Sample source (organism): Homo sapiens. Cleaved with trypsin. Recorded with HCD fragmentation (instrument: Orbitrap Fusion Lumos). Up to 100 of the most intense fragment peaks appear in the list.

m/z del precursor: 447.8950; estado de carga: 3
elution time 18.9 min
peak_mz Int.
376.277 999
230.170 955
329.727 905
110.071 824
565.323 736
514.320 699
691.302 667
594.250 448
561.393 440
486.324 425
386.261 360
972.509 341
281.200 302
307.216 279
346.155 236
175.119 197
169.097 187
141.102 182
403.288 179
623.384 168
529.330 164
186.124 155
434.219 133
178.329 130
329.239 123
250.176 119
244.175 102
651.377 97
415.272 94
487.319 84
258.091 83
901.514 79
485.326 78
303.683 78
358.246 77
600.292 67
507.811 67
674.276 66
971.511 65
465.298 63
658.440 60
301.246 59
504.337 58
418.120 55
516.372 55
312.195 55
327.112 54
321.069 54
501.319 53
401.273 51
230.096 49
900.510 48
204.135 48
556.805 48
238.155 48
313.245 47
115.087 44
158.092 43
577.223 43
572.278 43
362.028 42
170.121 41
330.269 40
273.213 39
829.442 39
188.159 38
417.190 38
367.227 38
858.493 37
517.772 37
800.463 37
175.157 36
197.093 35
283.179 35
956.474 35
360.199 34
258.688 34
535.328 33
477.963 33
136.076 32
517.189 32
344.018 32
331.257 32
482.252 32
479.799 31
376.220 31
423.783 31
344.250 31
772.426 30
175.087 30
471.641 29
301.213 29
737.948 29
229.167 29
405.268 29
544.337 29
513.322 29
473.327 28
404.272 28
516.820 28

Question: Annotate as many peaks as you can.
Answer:
m/z 175.12: y1
m/z 434.22: y3
m/z 594.25: y4
m/z 691.30: y5
m/z 346.16: y5 2+
m/z 329.24: b1
m/z 386.26: b2
m/z 514.32: b3
m/z 651.38: b4
m/z 158.09: y1-NH3
m/z 417.19: y3-NH3
m/z 577.22: y4-NH3
m/z 674.28: y5-NH3
m/z 301.25: a1
m/z 486.32: a3
m/z 623.38: a4
m/z 418.12: int PC[+57.0215]C[+57.0215]
m/z 517.19: int PC[+57.0215]C[+57.0215]V
m/z 110.07: H immonium
m/z 230.17: tag ion

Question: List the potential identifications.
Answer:
  [+229.1629]-VGQHPC[+57.0215]C[+57.0215]VR | confident

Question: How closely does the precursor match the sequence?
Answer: m/z (calc) = 447.8954; error = -1.0 ppm.

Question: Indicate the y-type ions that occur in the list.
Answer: y1, y3, y4 and y5.

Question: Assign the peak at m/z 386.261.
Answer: The identity of the m/z 386.261 peak is b2: the first 2 residues (VG), charge 1+.